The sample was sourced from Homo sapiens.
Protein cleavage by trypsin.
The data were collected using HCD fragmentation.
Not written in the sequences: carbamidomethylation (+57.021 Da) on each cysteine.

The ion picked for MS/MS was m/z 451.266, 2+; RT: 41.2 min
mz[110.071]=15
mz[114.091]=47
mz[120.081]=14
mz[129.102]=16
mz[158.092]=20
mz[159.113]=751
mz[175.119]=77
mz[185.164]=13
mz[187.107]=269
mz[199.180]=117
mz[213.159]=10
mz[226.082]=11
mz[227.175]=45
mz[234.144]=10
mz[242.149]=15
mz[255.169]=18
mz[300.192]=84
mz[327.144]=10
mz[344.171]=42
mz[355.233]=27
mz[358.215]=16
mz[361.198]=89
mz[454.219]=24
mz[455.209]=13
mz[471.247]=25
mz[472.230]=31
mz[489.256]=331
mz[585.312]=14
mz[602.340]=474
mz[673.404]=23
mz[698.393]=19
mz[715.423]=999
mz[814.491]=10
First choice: SVLLQWR, probability 0.99
Theoretical neutral mass: 900.5181 Da
Bonds covered: 6 of 6
Protein: Fibronectin type III domain-containing protein 10 (FNDC10, F2Z333)
Explained peaks: y1-NH3 158.092, a2 159.113, y1 175.119, internal-VL-CO 185.164, b2 187.107, internal-LL-CO 199.180, internal-VL 213.159, internal-LL 227.175, internal-LQ 242.149, b3 300.192, y2-NH3 344.171, internal-LLQ 355.233, y5²⁺ 358.215, y2 361.198, y3-H2O 471.247, y3-NH3 472.230, y3 489.256, y4-NH3 585.312, y4 602.340, y5-NH3 698.393, y5 715.423, y6 814.491